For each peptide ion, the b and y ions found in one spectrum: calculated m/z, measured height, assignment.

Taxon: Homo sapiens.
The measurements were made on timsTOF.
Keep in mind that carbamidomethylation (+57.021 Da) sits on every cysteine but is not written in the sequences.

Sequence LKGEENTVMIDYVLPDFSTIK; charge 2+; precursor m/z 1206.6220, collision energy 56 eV
1115.577 / 999 "b10"
871.452 / 871 "b8"
595.345 / 790 "y5"
1002.492 / 639 "b9"
807.425 / 488 "y7"
920.509 / 360 "y8"
1605.819 / 267 "b14"

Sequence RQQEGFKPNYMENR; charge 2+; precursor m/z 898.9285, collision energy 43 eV
1051.499 / 999 "y8"
542.268 / 880 "b4"
874.453 / 815 "b7"
289.162 / 631 "y2"
923.404 / 381 "y7"
746.358 / 355 "b6"
1508.695 / 131 "b12"

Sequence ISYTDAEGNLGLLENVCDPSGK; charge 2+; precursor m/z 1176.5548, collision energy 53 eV
388.219 / 999 "y4"
580.261 / 960 "b5"
663.277 / 512 "y6"
465.234 / 506 "b4"
291.166 / 500 "y3"
780.341 / 493 "b7"
876.388 / 423 "y8"
762.345 / 403 "y7"
204.134 / 384 "y2"
651.298 / 384 "b6"
1005.431 / 371 "y9"
1572.769 / 365 "y15"
1234.595 / 340 "b12"
364.187 / 327 "b3"
1401.704 / 327 "y13"
1064.490 / 320 "b10"
1347.679 / 307 "b13"
1288.620 / 301 "y12"
951.405 / 288 "b9"
503.246 / 269 "y5"
1701.811 / 243 "y16"
1118.515 / 237 "y10"
1231.599 / 211 "y11"
1121.511 / 205 "b11"
837.362 / 70 "b8"

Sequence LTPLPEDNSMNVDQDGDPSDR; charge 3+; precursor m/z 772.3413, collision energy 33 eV
425.276 / 999 "b4"
522.329 / 930 "b5"
761.306 / 907 "y7"
445.186 / 896 "y8(2+)"
646.279 / 896 "y6"
1050.942 / 804 "y19(2+)"
377.178 / 781 "y3"
474.231 / 735 "y4"
889.365 / 723 "y8"
1217.503 / 655 "y11"
945.874 / 586 "y17(2+)"
609.255 / 505 "y11(2+)"
1004.392 / 471 "y9"
1212.557 / 218 "b11"

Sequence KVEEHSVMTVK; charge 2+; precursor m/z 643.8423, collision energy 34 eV
1059.514 / 999 "y9"
623.315 / 962 "b5"
930.471 / 962 "y8"
347.229 / 863 "y3"
809.415 / 839 "b7"
1158.582 / 777 "y10"
1041.503 / 691 "b9"
710.347 / 641 "b6"
1140.572 / 604 "b10"
940.456 / 592 "b8"
801.429 / 296 "y7"

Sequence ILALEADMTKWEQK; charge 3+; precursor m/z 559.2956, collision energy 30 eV
633.295 / 999 "y10(2+)"
725.356 / 930 "y12(2+)"
590.293 / 717 "y4"
475.742 / 663 "y7(2+)"
275.171 / 488 "y2"
1265.583 / 473 "y10"
819.436 / 450 "y6"
1136.541 / 442 "y9"
950.476 / 435 "y7"
1065.503 / 320 "y8"
718.388 / 175 "y5"

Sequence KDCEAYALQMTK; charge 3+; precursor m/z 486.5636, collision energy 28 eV
507.260 / 999 "y4"
533.202 / 842 "b4"
620.344 / 770 "y5"
767.303 / 770 "b6"
691.381 / 746 "y6"
604.240 / 650 "b5"
838.340 / 505 "b7"
951.424 / 361 "b8"
476.216 / 120 "b8(2+)"